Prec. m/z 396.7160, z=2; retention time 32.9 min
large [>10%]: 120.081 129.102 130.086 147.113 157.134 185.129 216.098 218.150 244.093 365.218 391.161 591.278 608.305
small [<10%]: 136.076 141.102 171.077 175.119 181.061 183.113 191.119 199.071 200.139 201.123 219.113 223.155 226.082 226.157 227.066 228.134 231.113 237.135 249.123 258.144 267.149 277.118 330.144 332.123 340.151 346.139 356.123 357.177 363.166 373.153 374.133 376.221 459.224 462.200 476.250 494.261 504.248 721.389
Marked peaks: 120.081 immonium F; 129.102 y1-H2O; 130.086 y1-NH3; 147.113 y1; 157.134 a2; 185.129 b2; 191.119 internal-FA-CO; 200.139 y2-H2O; 201.123 y2-NH3; 216.098 internal-NE-CO; 218.150 y2; 219.113 internal-FA; 226.082 internal-NE-H2O; 228.134 internal-LN; 244.093 internal-NE; 249.123 internal-EF-CO; 277.118 internal-EF; 357.177 internal-LNE; 365.218 y3; 373.153 internal-NEF-H2O; 391.161 internal-NEF; 462.200 internal-NEFA; 476.250 y4-H2O; 494.261 y4; 504.248 internal-LNEF; 591.278 y5-NH3; 608.305 y5; 721.389 y6
Assignment: ALNEFAK (confidence 99%)
Modified residues: none | Formula: C36H57N9O11 | Calculated mass: 791.4178 Da | Precursor error: -0.4 ppm | Intensity explained: 90% | Bonds covered: 6 of 6 | From protein: Transketolase (tkt, Q73N48) | Protein's organism: Treponema denticola | Measured neutral mass: 791.417 Da | Residues the ladder does not order: none

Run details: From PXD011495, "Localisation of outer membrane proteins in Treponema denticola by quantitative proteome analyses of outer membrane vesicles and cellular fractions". Sampled organism(s): Treponema denticola ATCC 35405. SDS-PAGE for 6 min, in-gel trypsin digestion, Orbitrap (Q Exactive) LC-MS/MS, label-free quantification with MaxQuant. Recorded for this sample: strain: ATCC 35405. Proteolytic enzyme: trypsin. Measured on Q Exactive.